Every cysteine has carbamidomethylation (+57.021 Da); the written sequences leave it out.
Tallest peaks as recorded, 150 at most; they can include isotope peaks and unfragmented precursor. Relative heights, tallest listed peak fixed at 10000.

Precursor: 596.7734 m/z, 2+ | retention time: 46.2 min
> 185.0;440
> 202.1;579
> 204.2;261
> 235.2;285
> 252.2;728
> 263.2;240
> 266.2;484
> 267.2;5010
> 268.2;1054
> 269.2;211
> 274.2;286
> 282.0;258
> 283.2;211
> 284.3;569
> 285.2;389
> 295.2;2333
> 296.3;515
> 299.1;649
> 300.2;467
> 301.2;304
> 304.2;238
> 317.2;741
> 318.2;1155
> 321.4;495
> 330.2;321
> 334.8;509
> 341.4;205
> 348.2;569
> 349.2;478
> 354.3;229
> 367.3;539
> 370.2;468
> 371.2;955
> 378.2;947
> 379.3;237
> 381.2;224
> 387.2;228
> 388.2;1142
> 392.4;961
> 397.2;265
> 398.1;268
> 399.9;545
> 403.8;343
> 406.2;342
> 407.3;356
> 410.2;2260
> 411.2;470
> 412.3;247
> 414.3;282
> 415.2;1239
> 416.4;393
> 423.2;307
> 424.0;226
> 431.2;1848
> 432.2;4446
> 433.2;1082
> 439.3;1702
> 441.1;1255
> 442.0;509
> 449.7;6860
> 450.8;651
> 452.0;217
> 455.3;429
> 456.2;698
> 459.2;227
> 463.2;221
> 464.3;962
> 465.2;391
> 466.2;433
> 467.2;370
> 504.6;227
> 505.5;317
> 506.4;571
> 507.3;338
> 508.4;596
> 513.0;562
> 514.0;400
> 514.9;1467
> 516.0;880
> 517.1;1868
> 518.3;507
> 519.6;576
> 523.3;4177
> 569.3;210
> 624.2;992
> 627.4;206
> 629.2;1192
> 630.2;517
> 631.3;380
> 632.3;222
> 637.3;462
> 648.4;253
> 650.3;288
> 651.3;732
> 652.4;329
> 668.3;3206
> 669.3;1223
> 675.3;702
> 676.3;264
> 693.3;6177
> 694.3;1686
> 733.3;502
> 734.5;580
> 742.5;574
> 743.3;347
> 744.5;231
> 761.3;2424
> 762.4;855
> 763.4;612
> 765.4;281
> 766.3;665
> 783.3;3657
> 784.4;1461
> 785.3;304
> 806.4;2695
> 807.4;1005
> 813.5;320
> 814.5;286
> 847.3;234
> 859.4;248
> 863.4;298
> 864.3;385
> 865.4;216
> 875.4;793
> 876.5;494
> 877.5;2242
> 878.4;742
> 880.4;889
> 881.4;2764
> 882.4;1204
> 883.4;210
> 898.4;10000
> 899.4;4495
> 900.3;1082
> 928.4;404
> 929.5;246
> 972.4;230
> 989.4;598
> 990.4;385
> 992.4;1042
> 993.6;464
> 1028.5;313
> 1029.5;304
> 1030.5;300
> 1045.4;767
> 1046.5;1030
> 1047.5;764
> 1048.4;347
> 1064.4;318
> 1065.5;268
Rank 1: FFDDVHNNGK (secure)
PTMs: none; Chemical formula: C53H73N15O17; Calculated mass: 1191.5309 Da; Backbone bonds with an ion: 9 of 9; Neutral mass: 1191.532 Da
Matched peaks: 204.2 -> y2; 267.2 -> a2; 295.2 -> b2; 318.2 -> y3; 392.4 -> y7++; 410.2 -> b3; 411.2 -> b3 M+1; 415.2 -> y4-NH3; 416.4 -> y4-NH3 M+1; 432.2 -> y4; 433.2 -> y4 M+1; 449.7 -> y8++; 523.3 -> y9++; 569.3 -> y5; 624.2 -> b5; 651.3 -> y6-NH3; 652.4 -> y6-NH3 M+1; 668.3 -> y6; 669.3 -> y6 M+1; 761.3 -> b6; 762.4 -> b6 M+1; 765.4 -> y7-H2O; 766.3 -> y7-NH3; 783.3 -> y7; 784.4 -> y7 M+1; 875.4 -> b7; 876.5 -> b7 M+1; 880.4 -> y8-H2O; 881.4 -> y8-NH3; 882.4 -> y8-NH3 M+1; 898.4 -> y8; 899.4 -> y8 M+1; 972.4 -> b8-NH3; 989.4 -> b8; 990.4 -> b8 M+1; 1045.4 -> y9; 1046.5 -> b9; 1047.5 -> b9 M+1

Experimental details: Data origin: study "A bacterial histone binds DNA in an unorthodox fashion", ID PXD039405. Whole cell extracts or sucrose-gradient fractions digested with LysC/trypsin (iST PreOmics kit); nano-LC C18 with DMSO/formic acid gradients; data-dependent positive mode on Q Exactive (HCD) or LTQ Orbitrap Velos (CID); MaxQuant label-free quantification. Sample conditions: organism: Bdellovibrio bacteriovorus; material: cells; extract: sucrose gradient top fraction (soluble cytosolic proteins); method: LTQ Orbitrap Velos, CID, 120 min stepped gradient. enzyme=trypsin. Which fragmentation method? CID. The fragment scans are low resolution (about ±0.5 m/z).